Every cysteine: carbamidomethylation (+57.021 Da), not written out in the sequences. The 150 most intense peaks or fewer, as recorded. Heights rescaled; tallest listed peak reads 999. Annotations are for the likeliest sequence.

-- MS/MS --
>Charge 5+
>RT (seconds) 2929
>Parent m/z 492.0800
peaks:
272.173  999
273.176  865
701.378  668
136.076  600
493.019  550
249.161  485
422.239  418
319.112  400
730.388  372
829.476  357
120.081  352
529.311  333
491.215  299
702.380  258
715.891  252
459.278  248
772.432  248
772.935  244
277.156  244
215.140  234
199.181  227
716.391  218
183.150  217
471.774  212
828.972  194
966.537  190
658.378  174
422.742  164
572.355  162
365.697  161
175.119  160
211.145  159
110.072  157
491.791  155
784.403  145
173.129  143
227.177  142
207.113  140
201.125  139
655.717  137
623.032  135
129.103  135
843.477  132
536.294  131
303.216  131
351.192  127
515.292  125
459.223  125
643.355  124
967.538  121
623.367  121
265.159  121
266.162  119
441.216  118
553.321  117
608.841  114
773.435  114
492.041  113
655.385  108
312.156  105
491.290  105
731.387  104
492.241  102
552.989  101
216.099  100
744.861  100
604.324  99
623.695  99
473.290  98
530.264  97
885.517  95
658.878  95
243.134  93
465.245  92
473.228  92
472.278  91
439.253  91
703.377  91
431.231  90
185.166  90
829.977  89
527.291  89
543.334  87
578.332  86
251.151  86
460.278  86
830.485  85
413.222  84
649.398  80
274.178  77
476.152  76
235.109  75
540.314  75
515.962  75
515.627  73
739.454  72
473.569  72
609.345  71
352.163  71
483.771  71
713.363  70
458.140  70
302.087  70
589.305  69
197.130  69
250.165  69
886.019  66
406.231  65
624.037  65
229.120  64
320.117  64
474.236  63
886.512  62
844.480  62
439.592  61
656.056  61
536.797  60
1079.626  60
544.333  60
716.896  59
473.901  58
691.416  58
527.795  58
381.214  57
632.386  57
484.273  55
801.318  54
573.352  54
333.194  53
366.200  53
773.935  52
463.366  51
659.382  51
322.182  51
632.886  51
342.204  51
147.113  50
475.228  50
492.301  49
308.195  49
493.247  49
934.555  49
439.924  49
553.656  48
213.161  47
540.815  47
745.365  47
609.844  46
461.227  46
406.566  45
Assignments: 175.119 [y1], 473.290 [y4], 604.324 [y5], 701.378 [y6], 351.192 [y6++], 829.476 [y7], 966.537 [y8], 483.771 [y8++], 1079.626 [y9], 540.314 [y9++], 608.841 [y10++], 406.231 [y10+++], 658.378 [y11++], 439.253 [y11+++], 715.891 [y12++], 772.432 [y13++], 515.292 [y13+++], 828.972 [y14++], 552.989 [y14+++], 885.517 [y15++], 623.032 [y16+++], 655.385 [y17+++], 277.156 [b2], 589.305 [b5], 475.228 [b4-NH3], 249.161 [a2], 308.195 [internal PPL], 342.204 [internal LLD], 352.163 [internal DVH], 465.245 [internal LDVH], 649.398 [internal PPLLLD], 110.072 [immonium H], 136.076 [immonium Y], 250.165 [a2 M+1], 406.566 [y10+++ M+1], 484.273 [y8++ M+1], 515.627 [y13+++ M+1], 515.962 [y13+++ M+2], 540.815 [y9++ M+1], 553.321 [y14+++ M+1], 553.656 [y14+++ M+2], 609.345 [y10++ M+1], 609.844 [y10++ M+2], 623.367 [y16+++ M+1], 655.717 [y17+++ M+1], 656.056 [y17+++ M+2], 658.878 [y11++ M+1], 659.382 [y11++ M+2], 702.380 [y6 M+1], 703.377 [y6 M+2], 716.391 [y12++ M+1], 716.896 [y12++ M+2], 772.935 [y13++ M+1], 773.435 [y13++ M+2], 773.935 [y13++ M+3], 830.485 [y7 M+1], 886.019 [y15++ M+1], 967.538 [y8 M+1]
Best hit: YISQPPLLLDVHIHKPMLNAR via the M+1 peak
Conf.: high
Elemental formula: C113H183N31O28S
Monoisotopic mass: 2454.3570 Da
Intensity explained: 39%
Backbone bonds with an ion: 16 of 20
Precursor neutral mass: 2455.364 Da (M+1 peak)
Order taken from the database: Y1-I2, S3-Q4, L18-A20

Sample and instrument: The analysed material came from Homo sapiens. The protease used was trypsin. MS2 fragmentation method: HCD.